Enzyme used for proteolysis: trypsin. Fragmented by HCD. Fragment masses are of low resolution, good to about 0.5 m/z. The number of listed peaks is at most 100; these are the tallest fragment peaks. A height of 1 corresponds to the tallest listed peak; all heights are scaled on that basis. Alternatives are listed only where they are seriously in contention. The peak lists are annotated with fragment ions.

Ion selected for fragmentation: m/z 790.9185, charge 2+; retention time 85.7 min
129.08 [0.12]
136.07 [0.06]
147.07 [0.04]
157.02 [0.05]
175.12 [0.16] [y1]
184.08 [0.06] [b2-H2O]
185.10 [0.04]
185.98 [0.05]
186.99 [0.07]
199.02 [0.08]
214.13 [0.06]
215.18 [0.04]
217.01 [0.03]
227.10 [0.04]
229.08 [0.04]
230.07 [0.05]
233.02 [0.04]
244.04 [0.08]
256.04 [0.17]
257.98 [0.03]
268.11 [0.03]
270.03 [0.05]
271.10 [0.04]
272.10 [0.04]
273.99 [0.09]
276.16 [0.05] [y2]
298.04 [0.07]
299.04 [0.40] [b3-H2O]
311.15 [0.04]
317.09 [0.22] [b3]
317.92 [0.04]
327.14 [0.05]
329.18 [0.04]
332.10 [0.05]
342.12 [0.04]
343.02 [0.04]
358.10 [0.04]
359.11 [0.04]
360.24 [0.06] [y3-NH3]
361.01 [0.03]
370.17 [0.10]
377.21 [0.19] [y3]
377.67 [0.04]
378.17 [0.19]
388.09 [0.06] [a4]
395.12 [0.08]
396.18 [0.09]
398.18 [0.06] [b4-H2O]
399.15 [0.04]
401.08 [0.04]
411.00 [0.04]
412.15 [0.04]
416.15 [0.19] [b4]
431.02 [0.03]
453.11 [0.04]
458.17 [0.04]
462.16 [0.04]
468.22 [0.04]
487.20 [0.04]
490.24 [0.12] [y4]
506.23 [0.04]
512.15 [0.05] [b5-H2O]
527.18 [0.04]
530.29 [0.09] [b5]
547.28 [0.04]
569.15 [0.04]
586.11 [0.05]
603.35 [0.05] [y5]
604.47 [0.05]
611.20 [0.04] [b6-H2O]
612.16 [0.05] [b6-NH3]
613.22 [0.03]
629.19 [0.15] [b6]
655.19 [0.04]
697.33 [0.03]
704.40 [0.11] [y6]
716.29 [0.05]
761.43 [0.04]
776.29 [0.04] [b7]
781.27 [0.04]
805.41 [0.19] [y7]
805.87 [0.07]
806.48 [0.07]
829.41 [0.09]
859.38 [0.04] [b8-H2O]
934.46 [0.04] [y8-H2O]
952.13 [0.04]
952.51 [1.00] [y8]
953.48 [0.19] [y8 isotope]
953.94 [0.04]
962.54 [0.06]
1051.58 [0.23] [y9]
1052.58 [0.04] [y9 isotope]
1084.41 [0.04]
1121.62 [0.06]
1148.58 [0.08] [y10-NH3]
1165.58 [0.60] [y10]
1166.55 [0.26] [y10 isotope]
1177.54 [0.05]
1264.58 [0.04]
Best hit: [Carbamyl]-GTDVNVFTTILTTR
Confidence: 65%
Precursor neutral mass: 1579.822 Da